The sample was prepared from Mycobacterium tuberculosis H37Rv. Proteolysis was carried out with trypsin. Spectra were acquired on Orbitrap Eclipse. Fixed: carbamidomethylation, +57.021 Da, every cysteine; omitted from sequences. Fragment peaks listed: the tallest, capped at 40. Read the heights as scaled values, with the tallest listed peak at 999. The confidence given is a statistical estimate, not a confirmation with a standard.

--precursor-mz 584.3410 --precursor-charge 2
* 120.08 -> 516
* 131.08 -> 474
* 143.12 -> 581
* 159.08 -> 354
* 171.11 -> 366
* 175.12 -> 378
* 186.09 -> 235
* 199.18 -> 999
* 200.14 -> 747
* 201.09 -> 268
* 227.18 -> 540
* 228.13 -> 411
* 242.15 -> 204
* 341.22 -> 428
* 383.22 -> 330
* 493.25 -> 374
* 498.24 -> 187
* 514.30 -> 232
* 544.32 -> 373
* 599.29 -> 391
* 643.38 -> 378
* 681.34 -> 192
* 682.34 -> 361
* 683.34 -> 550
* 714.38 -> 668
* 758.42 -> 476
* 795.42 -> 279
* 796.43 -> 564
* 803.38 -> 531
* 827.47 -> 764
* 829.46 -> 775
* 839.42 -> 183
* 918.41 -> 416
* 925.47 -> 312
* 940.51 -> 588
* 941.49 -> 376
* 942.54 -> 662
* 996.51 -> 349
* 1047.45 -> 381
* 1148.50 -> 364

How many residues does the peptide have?
The peptide is 10 residues long.

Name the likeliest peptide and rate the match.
{"NLLLAELPER": 0.99}

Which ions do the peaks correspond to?
827.47: y7
200.14: a2
714.38: y6
341.22: b3
228.13: b2
175.12: y1
514.30: y4
Another precursor seems to contribute: SAANLFTEDGFTDAHR, charge 3, m/z 584.61; its peaks: b2 159.08, y3 383.22, y4 498.24, y5 599.29, y7 803.38, y8 918.41, y9 1047.45, y10 1148.50